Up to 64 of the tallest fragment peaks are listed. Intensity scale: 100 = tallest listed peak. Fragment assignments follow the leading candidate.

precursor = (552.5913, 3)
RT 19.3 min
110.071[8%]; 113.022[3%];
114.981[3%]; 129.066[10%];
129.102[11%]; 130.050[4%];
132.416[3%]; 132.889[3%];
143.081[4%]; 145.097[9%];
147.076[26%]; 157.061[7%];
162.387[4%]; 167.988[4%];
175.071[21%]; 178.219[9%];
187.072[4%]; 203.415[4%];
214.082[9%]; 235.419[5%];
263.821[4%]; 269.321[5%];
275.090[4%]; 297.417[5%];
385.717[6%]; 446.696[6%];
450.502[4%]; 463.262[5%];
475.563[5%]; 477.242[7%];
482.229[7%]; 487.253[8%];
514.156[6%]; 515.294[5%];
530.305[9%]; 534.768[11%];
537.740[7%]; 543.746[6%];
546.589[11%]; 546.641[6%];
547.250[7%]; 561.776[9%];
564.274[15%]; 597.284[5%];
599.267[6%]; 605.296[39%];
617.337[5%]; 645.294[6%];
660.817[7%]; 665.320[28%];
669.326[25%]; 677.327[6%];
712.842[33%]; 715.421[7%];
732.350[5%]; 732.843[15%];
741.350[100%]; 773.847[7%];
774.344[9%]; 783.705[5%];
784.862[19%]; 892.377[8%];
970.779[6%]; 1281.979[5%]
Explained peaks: y1 (147.076), y4 (477.242), y5 (564.274), y6 (665.320), y10^2+ (561.776), y11^2+ (605.296), y12^2+ (669.326), y13^2+ (712.842), y13^3+ (475.563), y14^2+ (741.350), y15^2+ (784.862), b2 (175.071), b9 (892.377), b9^2+ (446.696), y1-H2O (129.066), y1-NH3 (130.050), y5-NH3 (547.250), y12-NH3^2+ (660.817), y14-H2O^2+ (732.350), y14-NH3^2+ (732.843), b2-H2O (157.061), b3-H2O (214.082), b11-H2O^2+ (537.740), parent-H2O^3+ (546.589)
Sequence: SSGSQSSRDVTSSSRQ (confident)
Modified residues: none | Formula: C61H106N24O30 | Share of listed intensity explained: 64% | From protein: Keratin, type I cytoskeletal 14 (KRT14, P02533) | Taxon: Homo sapiens | Observed mass: 1654.752 Da

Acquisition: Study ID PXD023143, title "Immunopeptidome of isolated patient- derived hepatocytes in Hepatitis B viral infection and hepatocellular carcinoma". Source species: Homo sapiens. The workflow contained no protease digestion step. Fragmentation: HCD; instrument: Orbitrap Fusion Lumos.